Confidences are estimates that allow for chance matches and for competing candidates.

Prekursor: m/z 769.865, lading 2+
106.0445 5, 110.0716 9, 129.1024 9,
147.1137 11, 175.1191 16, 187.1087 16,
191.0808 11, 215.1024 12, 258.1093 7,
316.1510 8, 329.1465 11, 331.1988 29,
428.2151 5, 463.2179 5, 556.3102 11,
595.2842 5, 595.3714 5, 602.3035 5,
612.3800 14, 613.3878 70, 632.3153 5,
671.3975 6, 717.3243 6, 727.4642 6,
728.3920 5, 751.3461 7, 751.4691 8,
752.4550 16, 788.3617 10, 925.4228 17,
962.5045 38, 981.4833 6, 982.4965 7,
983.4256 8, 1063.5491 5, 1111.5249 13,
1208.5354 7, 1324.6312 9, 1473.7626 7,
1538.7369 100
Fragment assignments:
ion	m/z
y(1)+	147.11
y(3)+	331.20
y(5)+	556.31
y(7)+	728.39
y(9)+	962.50
y(10)+	1063.55
y(12)+	1324.63
b(2)+	215.10
b(3)+	316.15
b(9)+	983.43
b(11)+	1208.54
y(1)-H2O+	129.10
a(2)+	187.11
int. PHATPQ	632.32
immonium H	110.07
Candidates:
1. DVTC(+57.02)TPHATPQPSK	99%
Formula: C64H103N19O23S
Share of listed intensity explained: 33%
Backbone bonds with an ion: 8 of 13
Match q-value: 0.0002
Observed mass: 1537.715 Da

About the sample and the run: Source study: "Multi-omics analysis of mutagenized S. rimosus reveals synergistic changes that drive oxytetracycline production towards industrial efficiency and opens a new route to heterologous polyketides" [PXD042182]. This sample is of Streptomyces rimosus subsp. rimosus origin. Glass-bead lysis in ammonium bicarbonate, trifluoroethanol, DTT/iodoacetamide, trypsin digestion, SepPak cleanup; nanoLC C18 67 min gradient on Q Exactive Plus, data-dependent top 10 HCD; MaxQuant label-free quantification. The sample: material: cells. For digestion, trypsin was used. Fragment m/z values are singly charged equivalents where a charge could be assigned, and as recorded otherwise.